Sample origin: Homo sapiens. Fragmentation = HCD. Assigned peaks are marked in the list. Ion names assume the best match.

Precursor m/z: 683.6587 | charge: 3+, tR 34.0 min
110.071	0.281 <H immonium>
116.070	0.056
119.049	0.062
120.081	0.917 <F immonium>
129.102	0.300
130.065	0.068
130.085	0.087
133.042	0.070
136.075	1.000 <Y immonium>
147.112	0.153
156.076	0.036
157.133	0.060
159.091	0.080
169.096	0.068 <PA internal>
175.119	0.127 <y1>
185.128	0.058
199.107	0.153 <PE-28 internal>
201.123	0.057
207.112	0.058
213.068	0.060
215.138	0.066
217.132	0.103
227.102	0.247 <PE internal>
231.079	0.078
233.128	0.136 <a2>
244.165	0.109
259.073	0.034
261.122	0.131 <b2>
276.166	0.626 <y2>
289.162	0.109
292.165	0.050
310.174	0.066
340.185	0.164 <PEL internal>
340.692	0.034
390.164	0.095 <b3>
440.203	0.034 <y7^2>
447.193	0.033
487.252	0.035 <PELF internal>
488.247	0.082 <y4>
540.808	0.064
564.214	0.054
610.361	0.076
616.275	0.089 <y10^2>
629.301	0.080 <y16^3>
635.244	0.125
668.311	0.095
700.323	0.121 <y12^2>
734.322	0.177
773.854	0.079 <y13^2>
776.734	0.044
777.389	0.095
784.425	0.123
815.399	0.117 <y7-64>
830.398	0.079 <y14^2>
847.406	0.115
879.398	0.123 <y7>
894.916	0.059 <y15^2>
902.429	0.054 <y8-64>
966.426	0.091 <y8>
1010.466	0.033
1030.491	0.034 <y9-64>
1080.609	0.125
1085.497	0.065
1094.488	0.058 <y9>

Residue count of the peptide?
Peptide length = 17 residues.

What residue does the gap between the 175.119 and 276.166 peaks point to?
The gap equals 101.047 and corresponds to threonine (T), which has a residue mass of 101.048.

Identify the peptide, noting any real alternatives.
YPELFPAHQSPM(ox)FPDTR
Certainty: almost certain, 99%
Also possible: none in contention